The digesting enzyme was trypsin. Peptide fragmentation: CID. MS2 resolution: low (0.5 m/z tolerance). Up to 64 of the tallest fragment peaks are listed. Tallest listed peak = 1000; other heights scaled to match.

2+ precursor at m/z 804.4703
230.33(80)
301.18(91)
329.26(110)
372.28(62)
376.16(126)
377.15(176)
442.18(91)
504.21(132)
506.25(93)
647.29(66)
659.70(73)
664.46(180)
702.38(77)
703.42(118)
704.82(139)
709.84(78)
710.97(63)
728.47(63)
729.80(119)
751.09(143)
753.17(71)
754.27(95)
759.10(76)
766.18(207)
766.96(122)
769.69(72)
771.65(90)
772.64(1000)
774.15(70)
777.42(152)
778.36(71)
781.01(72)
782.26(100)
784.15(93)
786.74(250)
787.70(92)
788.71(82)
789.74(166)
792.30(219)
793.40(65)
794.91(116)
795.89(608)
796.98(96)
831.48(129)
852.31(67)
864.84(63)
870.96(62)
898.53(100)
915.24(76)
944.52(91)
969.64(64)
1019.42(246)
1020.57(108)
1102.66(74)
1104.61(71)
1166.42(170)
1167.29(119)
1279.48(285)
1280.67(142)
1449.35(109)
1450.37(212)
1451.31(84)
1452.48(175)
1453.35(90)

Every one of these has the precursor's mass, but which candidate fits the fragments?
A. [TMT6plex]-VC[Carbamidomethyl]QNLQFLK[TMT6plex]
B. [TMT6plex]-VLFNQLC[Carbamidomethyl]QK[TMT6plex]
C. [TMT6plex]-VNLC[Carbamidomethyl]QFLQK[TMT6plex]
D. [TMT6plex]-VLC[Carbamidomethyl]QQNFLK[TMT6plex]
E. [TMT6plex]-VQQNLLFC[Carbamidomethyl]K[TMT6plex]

B fits best. The b and y ion matches total 3 for A, 13 for B, 5 for C, 6 for D and 3 for E.

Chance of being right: 99%
Fragment assignments: 376.16 -> y(1) | 504.21 -> y(2) | 664.46 -> y(3) | 777.42 -> y(4) | 1019.42 -> y(6) | 1166.42 -> y(7) | 1279.48 -> y(8) | 329.26 -> b(1) | 442.18 -> b(2) | 703.42 -> b(4) | 831.48 -> b(5) | 944.52 -> b(6) | 1104.61 -> b(7) | 647.29 -> y(3)-17 | 301.18 -> a(1) | 778.36 -> y(4) isotope | 1020.57 -> y(6) isotope | 1167.29 -> y(7) isotope | 1280.67 -> y(8) isotope